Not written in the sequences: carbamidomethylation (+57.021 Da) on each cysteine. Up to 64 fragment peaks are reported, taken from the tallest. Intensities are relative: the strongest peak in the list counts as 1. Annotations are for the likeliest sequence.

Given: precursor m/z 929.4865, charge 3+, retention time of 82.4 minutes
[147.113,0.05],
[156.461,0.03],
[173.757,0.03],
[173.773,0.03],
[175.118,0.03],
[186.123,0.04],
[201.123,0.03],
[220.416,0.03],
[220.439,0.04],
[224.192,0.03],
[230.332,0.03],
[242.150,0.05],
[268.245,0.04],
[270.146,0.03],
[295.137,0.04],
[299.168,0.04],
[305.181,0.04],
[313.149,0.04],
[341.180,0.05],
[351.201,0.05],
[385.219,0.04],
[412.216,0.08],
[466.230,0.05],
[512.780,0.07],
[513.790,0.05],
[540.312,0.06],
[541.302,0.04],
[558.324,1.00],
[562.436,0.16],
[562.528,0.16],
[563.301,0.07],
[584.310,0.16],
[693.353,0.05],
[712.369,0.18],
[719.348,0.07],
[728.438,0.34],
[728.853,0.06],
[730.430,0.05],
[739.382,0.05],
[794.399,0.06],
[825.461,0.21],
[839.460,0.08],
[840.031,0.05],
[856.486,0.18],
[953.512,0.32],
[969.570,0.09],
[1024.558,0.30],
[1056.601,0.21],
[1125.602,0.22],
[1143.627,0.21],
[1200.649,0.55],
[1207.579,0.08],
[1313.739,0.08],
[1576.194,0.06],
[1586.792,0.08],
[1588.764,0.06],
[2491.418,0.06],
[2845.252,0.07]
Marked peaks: y1 (147.113) | internal-SL (201.123) | internal-QL (242.150) | internal-PTN-H2O (295.137) | internal-PTN (313.149) | b3 (385.219) | internal-PTNV (412.216) | b9²⁺ (512.780) | y5-H2O (540.312) | y5-NH3 (541.302) | y5 (558.324) | b10²⁺ (563.301) | b5 (584.310) | b6 (712.369) | y7 (728.438) | b13-NH3²⁺ (728.853) | b7 (825.461) | y8-NH3 (839.460) | y8 (856.486) | b8 (953.512) | y9 (969.570) | b9 (1024.558) | y10 (1056.601) | b10 (1125.602) | y11 (1143.627) | y12 (1200.649) | y13 (1313.739) | b14 (1586.792)
Best candidate: RDIAQQLQATCTSLGSSIQGLPTNVK
Certainty: 0.99
Not ruled out: n/a
Calculated monoisotopic mass: 2785.4392 Da
Bonds covered: 16 of 25
Protein's organism: Homo sapiens
Observed mass: 2785.438 Da
Order taken from the database: R1-I3, A4-Q5, C11-S13, G20-L21, P22-V25

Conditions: Origin (species): Homo sapiens. Conditions of this sample: strain: NB4; material: cells; medium: RPMI-1640; method: label-free nanoLC-MS/MS, Q Exactive, Top10 HCD. MS2 fragmentation method: HCD.